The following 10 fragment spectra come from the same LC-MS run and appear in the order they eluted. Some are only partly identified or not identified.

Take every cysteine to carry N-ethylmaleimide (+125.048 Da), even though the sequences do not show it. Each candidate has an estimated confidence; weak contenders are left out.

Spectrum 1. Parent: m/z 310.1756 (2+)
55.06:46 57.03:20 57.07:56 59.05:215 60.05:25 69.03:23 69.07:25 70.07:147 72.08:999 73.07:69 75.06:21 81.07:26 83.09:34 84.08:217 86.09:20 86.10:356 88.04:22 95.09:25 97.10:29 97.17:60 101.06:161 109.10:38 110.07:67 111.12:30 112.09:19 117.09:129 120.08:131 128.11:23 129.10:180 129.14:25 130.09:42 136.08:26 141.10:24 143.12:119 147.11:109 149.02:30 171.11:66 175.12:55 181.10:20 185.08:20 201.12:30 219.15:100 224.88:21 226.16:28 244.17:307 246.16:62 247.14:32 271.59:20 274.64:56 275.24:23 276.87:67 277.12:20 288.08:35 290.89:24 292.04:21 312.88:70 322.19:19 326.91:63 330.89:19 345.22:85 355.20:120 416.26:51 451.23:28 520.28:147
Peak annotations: -
Proposed peptides: none found

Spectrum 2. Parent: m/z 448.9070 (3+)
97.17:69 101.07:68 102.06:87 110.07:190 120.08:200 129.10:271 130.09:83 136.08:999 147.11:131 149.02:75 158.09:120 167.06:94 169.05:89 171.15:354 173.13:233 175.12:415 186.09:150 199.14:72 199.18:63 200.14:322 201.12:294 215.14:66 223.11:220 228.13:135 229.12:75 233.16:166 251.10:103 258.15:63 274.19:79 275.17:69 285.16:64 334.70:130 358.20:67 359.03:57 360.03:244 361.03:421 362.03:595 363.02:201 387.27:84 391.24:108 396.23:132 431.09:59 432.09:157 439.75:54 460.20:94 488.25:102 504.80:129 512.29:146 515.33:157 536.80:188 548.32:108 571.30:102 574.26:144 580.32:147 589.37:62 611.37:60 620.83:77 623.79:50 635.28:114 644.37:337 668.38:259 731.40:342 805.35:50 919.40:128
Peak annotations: 175.12 y(1) +R; 274.19 y(2) +V; 536.80 y(9) 2+; 358.20 y(9) 3+; 580.32 y(10) 2+ +S; 186.09 b(2) +NA; 504.80 y(9)-CH4SO 2+; 548.32 y(10)-CH4SO 2+; 158.09 a(2)
Proposed peptides:
#1 NASPAIRDM[Oxidation]VVR | 0.70

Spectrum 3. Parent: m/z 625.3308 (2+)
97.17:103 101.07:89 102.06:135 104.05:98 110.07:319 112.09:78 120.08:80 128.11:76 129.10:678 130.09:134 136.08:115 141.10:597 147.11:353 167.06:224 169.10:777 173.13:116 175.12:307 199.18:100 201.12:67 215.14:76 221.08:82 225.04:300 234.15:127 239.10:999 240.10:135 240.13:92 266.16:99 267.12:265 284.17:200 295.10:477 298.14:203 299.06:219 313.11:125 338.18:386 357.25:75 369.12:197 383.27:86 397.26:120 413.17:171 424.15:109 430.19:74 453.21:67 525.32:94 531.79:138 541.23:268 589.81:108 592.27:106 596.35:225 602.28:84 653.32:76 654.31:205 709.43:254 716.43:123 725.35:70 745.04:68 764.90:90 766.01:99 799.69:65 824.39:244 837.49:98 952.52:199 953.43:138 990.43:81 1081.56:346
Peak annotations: -
Proposed peptides: none found
Seems to contain ions of: M[Oxidation]FEGNTVDYR (2+, m/z 624.27): 175.12 y(1); 338.18 y(2); 424.15 b(3); 453.21 y(3); 653.32 y(5); 824.39 y(7); 953.43 y(8)

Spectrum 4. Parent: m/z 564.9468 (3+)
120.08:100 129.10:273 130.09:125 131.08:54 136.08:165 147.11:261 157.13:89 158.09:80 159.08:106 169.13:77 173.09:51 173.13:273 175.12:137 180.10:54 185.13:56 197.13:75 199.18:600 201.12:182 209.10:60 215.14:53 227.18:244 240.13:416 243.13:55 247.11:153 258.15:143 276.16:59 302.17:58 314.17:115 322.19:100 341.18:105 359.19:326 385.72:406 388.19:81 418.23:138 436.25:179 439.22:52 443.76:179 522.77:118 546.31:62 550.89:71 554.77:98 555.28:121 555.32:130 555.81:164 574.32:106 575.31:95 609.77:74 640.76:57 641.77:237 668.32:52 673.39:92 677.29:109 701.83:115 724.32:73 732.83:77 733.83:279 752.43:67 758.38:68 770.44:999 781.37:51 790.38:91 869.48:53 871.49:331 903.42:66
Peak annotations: -
Proposed peptides: none found

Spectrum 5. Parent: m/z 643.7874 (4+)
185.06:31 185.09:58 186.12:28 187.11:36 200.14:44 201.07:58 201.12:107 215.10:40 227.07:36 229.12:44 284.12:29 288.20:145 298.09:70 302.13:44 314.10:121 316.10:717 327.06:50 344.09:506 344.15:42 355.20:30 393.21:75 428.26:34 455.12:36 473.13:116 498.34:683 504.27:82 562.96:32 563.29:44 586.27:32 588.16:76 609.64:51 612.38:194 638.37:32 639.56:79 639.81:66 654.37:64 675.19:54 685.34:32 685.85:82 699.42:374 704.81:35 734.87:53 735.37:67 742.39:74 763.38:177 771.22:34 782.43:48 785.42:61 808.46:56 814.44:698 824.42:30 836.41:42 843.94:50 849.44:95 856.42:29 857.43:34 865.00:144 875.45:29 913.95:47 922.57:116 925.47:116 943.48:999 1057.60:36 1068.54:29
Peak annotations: -
Proposed peptides: none found

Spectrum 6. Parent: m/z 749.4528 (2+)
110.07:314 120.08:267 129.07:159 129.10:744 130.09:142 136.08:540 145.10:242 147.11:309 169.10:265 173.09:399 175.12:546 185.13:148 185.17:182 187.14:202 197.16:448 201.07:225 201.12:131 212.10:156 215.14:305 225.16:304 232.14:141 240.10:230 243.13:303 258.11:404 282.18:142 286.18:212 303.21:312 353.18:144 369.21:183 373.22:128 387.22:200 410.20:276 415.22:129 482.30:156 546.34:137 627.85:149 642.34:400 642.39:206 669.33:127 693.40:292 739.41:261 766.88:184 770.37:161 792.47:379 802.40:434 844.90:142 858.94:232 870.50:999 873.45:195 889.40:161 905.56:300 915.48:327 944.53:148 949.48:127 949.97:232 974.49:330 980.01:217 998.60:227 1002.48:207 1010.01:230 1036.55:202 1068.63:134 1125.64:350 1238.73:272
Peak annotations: 175.12 y(1) +R; 870.50 y(8); 998.60 y(9) +K; 642.39 y(12) 2+ +ATL; 215.14 b(2) +TI; 286.18 b(3) +A; 387.22 b(4) +T; 369.21 b(4)-H2O; 482.30 b(5)-H2O; 187.14 a(2)
Proposed peptides:
#1 TIATLKPLVGSLER | 0.85

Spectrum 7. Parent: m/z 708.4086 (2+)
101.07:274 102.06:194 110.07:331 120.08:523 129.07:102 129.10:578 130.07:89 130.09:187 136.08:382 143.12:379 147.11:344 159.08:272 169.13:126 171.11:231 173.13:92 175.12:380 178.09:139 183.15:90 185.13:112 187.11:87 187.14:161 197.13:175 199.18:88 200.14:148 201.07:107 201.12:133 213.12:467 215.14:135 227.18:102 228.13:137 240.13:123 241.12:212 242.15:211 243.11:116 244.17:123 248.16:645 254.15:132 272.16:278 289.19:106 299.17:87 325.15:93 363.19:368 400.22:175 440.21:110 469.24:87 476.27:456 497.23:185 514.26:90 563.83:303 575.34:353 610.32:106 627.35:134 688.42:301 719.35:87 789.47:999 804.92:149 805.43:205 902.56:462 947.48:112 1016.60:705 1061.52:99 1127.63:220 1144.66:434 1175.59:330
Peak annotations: 175.12 y(1) +R; 688.42 y(6); 789.47 y(7) +T; 902.56 y(8) +L; 1016.60 y(9) +N; 400.22 b(4); 514.26 b(5) +N; 627.35 b(6) +L; 497.23 b(5)-NH3; 610.32 b(6)-NH3; 101.07 a(1); 254.15 int(SLA-H2O); 272.16 int(SLA); 299.17 int(LAN)
Proposed peptides:
#1 QSLANLTMLGIVR | 0.65

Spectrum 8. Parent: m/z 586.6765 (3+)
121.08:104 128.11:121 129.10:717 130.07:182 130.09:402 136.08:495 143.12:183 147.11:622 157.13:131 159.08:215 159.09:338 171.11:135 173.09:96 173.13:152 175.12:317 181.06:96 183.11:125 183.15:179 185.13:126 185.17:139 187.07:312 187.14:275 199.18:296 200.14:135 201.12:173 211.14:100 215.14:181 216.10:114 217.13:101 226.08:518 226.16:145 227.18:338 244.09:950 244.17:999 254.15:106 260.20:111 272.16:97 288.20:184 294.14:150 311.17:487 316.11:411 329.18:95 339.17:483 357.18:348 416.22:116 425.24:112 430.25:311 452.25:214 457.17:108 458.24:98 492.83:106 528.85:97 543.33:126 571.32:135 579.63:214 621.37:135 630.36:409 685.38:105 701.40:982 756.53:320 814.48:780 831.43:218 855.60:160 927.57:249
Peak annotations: -
Proposed peptides: not identified
Seems to contain ions of: ENILASLWPK (2+, m/z 585.83): 147.11 y(1); 244.09 b(2); 244.17 y(2); 357.18 b(3); 430.25 y(3); 543.33 y(4); 630.36 y(5); 701.40 y(6); 814.48 y(7); 927.57 y(8)

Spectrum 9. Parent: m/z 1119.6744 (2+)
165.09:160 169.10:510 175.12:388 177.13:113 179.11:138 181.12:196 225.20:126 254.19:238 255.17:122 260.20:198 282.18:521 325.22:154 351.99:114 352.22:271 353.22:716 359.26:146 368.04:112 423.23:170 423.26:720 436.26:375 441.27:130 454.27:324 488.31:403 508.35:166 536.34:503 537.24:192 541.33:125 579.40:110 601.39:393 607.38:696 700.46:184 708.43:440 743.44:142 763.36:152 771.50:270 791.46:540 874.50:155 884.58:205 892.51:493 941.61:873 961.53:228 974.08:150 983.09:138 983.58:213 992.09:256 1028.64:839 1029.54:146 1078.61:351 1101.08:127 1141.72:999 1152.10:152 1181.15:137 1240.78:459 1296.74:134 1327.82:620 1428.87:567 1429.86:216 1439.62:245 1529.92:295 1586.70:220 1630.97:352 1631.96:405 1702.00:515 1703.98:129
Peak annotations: -
Proposed peptides: no confident match

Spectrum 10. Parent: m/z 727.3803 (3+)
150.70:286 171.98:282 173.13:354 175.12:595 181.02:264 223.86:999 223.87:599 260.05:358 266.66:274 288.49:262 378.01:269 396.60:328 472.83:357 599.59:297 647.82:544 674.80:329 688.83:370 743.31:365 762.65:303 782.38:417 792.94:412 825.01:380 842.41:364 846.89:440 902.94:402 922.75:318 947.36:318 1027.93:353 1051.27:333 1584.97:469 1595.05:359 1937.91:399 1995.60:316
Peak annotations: -
Proposed peptides: not identified

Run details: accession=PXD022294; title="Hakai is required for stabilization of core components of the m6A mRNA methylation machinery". Source organism: Drosophila melanogaster. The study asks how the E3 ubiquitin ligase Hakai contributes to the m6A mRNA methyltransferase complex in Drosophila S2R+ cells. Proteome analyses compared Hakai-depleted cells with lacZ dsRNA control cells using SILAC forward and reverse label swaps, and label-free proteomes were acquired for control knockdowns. Digestion: trypsin. Which instrument and fragmentation? Q Exactive Plus and HCD.